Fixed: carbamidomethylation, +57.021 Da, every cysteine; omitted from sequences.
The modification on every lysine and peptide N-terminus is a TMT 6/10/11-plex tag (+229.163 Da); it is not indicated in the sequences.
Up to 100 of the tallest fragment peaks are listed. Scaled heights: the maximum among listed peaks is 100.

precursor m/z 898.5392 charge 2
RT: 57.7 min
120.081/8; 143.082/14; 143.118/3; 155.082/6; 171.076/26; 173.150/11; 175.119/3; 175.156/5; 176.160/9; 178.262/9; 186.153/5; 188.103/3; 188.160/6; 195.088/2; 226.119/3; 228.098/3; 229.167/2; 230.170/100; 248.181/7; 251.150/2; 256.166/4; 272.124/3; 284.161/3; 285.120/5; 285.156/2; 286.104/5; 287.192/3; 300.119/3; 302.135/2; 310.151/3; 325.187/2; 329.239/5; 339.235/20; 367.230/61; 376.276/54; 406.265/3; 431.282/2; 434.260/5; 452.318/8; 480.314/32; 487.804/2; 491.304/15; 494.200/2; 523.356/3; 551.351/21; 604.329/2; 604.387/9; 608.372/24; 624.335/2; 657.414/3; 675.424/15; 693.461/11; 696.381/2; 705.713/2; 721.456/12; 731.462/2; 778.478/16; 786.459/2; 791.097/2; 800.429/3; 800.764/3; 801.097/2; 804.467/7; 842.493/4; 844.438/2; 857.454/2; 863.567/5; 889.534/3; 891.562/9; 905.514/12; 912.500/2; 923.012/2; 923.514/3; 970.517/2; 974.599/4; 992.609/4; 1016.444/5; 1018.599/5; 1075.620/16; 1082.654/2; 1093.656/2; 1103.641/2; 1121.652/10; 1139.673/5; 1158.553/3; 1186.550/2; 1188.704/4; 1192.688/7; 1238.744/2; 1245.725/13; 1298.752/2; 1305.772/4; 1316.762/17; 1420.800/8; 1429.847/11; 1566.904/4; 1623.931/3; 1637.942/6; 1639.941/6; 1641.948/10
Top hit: HLAGLGLTEAIDK [very strong]
PTMs: only the fixed ones
Cleavages seen: 12 of 12
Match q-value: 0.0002
Observed mass: 1795.064 Da
Ion assignments: {"cleaved tag": 230.17, "internal TEA": 302.14, "a1": 339.24, "b1": 367.23, "y1": 376.28, "a2": 452.32, "b2": 480.31, "b8-H2O^2": 487.80, "y2": 491.30, "a3": 523.36, "b3": 551.35, "y3": 604.39, "b4": 608.37, "y4-H2O": 657.41, "y4": 675.42, "a5": 693.46, "b5": 721.46, "b6": 778.48, "y5-H2O": 786.46, "y5": 804.47, "a7": 863.57, "p-H2O^2": 889.53, "b7": 891.56, "y6": 905.51, "b8-H2O": 974.60, "b8": 992.61, "y7": 1018.60, "y8": 1075.62, "a9": 1093.66, "b9-H2O": 1103.64, "b9": 1121.65, "y9": 1188.70, "b10": 1192.69, "y10": 1245.73, "y11-H2O": 1298.75, "b11": 1305.77, "y11": 1316.76, "b12": 1420.80, "y12": 1429.85}

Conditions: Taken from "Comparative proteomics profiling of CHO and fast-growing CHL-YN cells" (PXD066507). Sample source (organism): Cricetulus griseus. Digestion enzyme: trypsin. Measured on Orbitrap Fusion Lumos (HCD).